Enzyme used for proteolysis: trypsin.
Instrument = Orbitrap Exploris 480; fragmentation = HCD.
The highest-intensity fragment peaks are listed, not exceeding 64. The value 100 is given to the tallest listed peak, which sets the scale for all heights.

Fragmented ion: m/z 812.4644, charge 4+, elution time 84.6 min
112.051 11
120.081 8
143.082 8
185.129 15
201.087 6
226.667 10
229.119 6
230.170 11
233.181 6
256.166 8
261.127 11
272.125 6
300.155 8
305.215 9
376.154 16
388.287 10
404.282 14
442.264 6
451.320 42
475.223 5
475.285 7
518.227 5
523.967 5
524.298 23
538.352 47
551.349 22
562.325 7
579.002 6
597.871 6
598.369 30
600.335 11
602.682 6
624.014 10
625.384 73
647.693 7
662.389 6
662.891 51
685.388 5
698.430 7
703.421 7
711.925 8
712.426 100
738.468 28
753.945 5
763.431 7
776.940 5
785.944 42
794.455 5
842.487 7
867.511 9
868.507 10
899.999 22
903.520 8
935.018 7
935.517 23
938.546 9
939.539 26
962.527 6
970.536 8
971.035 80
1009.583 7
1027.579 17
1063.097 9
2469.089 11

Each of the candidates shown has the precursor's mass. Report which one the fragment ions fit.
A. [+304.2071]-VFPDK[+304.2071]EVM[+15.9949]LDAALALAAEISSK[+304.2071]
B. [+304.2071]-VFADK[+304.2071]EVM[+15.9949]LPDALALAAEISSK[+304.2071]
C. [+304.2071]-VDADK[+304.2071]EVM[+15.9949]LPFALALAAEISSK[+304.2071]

It is A, [+304.2071]-VFPDK[+304.2071]EVM[+15.9949]LDAALALAAEISSK[+304.2071]. Totals of matched b and y ions: 20 for A, 13 for B and 12 for C.

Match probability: 0.99
Labelled peaks:
120.081	F immonium
143.082	int. AA
185.129	int. AL
201.087	int. AE
229.119	int. EV
256.166	int. AAL
261.127	int. M[+15.9949]L
272.125	int. AAE
300.155	int. LDA
305.215	tag ion
376.154	int. EVM[+15.9949]
404.282	b1
451.320	y1
475.223	int. VM[+15.9949]LD
538.352	y2
551.349	b2
598.369	b5(2+)
625.384	y3
662.891	b6(2+)
703.421	b7-H2O(2+)
712.426	b7(2+)
738.468	y4
763.431	b4
776.940	b8-H2O(2+)
785.944	b8(2+)
842.487	b9(2+)
867.511	y5
899.999	b10(2+)
935.517	b11(2+)
938.546	y6
962.527	b12-NH3(2+)
971.035	b12(2+)
1009.583	y7
1027.579	b13(2+)
1063.097	b14(2+)